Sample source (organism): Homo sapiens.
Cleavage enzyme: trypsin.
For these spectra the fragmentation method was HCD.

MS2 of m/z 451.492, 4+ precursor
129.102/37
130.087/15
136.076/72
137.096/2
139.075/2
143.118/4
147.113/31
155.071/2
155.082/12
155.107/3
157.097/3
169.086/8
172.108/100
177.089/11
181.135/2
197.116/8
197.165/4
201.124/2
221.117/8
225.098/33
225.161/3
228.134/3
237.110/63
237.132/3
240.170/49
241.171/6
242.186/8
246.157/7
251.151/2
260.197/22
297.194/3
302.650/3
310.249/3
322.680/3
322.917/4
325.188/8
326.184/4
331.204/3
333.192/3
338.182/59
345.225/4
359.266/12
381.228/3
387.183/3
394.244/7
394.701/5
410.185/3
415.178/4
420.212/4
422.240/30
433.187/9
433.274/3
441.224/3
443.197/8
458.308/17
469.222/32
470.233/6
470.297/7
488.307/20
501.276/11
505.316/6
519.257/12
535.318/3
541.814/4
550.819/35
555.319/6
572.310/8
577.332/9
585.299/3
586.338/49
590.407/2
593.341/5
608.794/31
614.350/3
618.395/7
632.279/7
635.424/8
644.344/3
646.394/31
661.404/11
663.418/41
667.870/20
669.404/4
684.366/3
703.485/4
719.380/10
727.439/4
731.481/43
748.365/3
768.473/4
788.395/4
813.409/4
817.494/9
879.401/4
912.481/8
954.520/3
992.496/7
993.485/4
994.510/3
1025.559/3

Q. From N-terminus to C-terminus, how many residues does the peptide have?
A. 15 amino acid residues.

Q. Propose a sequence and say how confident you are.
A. SHLMYAVREEVEVLK
Reliability: almost certain, 99%

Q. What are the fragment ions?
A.
ion	m/z
y1-18	129.10
y1-17	130.09
immonium Y	136.08
y1	147.11
b2	225.10
y2-18	242.19
y2	260.20
b3	338.18
y3	359.27
b4	469.22
y4-18	470.30
y4	488.31
y9-18^2	541.81
y9^2	550.82
y10-18^2	577.33
y10^2	586.34
b10^2	608.79
y11^2	667.87